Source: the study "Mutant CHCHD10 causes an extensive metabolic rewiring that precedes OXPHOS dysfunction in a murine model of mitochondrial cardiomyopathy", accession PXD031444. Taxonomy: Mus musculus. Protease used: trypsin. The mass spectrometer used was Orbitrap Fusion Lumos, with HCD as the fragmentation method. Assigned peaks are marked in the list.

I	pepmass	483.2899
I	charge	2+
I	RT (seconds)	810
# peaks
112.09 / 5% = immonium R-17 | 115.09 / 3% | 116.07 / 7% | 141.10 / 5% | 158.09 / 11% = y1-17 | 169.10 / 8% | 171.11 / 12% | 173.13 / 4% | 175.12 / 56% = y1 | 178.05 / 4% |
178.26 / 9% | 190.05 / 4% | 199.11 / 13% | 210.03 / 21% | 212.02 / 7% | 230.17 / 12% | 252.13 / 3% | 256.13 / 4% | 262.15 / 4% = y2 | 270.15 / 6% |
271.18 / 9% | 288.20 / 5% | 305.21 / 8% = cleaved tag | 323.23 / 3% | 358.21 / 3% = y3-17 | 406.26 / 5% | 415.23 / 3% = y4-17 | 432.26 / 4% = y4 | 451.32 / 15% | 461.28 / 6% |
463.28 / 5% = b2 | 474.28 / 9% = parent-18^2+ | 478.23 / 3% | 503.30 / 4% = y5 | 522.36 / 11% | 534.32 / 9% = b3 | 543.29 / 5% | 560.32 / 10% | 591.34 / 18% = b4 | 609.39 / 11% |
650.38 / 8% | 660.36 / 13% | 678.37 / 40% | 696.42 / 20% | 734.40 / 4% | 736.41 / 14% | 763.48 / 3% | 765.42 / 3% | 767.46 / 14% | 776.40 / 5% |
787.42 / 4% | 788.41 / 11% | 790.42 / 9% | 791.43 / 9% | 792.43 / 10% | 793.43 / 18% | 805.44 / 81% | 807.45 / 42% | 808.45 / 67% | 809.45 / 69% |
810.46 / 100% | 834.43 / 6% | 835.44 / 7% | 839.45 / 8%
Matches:
1. (tmtpro)-GTAGLSR - tentative
2. (tmtpro)-TGAGLSR - doubtful